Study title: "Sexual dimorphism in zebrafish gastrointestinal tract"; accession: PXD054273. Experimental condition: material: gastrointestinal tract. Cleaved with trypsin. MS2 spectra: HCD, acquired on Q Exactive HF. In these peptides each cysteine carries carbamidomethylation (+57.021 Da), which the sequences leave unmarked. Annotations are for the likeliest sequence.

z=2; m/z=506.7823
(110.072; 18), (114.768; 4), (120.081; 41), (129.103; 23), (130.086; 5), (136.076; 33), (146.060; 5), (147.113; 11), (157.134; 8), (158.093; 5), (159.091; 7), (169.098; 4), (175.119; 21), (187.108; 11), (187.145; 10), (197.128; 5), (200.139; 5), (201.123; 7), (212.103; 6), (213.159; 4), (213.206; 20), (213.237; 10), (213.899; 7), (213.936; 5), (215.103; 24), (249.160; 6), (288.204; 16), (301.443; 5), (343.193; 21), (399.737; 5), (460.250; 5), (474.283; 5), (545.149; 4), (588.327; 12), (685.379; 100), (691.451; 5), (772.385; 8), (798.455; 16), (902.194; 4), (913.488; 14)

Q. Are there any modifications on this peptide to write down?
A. No, none to report.

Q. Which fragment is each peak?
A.
* 175.119 = y1
* 288.204 = y2
* 474.283 = y3
* 588.327 = y4
* 685.379 = y5
* 343.193 = y5²⁺
* 399.737 = y6²⁺
* 913.488 = y7
* 215.103 = b2
* 158.093 = y1-NH3
* 187.108 = a2
* 212.103 = int(PN)
* 159.091 = immonium W

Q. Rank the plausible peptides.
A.
1. VDLPNWLR	99%

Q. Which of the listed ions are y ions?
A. y1, y2, y3, y4, y5, y6 and y7.